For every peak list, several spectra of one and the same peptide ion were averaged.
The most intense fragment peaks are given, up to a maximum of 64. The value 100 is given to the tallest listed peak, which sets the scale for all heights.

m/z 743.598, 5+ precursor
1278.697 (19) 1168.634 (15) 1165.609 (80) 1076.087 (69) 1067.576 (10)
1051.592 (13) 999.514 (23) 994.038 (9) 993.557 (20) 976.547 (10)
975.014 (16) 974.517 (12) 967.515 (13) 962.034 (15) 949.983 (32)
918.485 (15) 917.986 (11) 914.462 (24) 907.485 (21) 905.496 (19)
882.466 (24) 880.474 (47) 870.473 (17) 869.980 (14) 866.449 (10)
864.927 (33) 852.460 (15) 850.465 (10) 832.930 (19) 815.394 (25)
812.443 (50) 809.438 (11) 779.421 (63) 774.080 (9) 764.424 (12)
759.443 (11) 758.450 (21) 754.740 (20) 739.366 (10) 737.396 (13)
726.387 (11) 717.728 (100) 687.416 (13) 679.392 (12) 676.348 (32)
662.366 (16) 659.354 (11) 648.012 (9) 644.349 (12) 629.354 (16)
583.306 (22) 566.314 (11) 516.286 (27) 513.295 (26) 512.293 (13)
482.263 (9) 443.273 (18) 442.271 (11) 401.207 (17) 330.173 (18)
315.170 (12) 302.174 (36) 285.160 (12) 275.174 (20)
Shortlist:
#1 TNVPHIFAIGDIVGQ(+0.98)PMLAHKGVHEGHVAAEVIAGK | very strong
Mods: deamidation on Q15 | Elemental formula: C167H265N47O47S | Calculated mass: 3712.9512 Da | Explained intensity: 47% | Cleavages seen: 18 of 35 | Protein's organism: Escherichia coli
Fragment matches: [(275.174, "y3"), (315.170, "b3"), (566.314, "internal-PHIFA"), (583.306, "b11++"), (644.349, "b6-H2O"), (659.354, "y13++"), (662.366, "b6"), (679.392, "internal-PHIFAI"), (687.416, "y7"), (717.728, "y21+++"), (737.396, "y15++"), (758.450, "y8"), (759.443, "y8 isotope"), (809.438, "b7"), (850.465, "y25+++"), (869.980, "y17++"), (870.473, "y17++ isotope"), (880.474, "b8"), (905.496, "y18++"), (907.485, "b26+++"), (962.034, "y19++"), (993.557, "b9"), (1051.592, "y11"), (1067.576, "y21-NH3++"), (1076.087, "y21++"), (1165.609, "b11"), (1278.697, "b12")]

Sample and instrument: Sample organism: Escherichia coli. Fragmentation method: HCD.